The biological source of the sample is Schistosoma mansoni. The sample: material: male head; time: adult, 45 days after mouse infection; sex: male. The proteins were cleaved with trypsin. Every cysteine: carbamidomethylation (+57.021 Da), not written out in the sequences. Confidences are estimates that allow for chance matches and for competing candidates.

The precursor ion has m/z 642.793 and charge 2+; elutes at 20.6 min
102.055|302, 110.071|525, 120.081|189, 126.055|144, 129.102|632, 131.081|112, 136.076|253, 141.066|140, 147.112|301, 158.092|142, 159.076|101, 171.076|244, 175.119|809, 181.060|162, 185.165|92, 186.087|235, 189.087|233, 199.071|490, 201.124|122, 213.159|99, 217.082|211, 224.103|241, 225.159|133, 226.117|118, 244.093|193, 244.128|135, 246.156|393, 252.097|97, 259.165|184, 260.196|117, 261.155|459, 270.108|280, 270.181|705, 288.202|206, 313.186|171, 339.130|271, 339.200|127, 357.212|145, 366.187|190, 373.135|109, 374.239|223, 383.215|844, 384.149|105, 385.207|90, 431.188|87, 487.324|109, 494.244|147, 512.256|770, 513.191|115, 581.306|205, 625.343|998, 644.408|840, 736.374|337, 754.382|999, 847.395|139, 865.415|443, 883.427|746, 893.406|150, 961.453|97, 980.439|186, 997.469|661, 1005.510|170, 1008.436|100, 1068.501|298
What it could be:
1. ESANEELEHAR [confident]
Mods: none
Molecular formula: C51H81N17O22
Monoisotopic mass: 1283.5742 Da
Matched intensity: 60%
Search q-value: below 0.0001
Observed mass: 1283.571 Da
Labelled peaks: 754.382 y6, 625.343 y5, 383.215 y3, 175.119 y1, 512.256 y4, 883.427 y7, 997.469 y8, 110.071 imm. H, 199.071 b2-H2O, 865.415 y7-H2O, 246.156 y2, 736.374 y6-H2O, 102.055 a1, 1068.501 y9, 270.108 b3-H2O, 186.087 int(AN), 189.087 a2, 217.082 b2, 244.093 int(NE), 366.187 y3-NH3, 980.439 y8-NH3, 494.244 y4-H2O, 158.092 y1-NH3, 141.066 int(SA-H2O), 513.191 b5-H2O, 131.081 int(SA-CO), 373.135 int(NEE), 384.149 b4-H2O, 159.076 int(SA)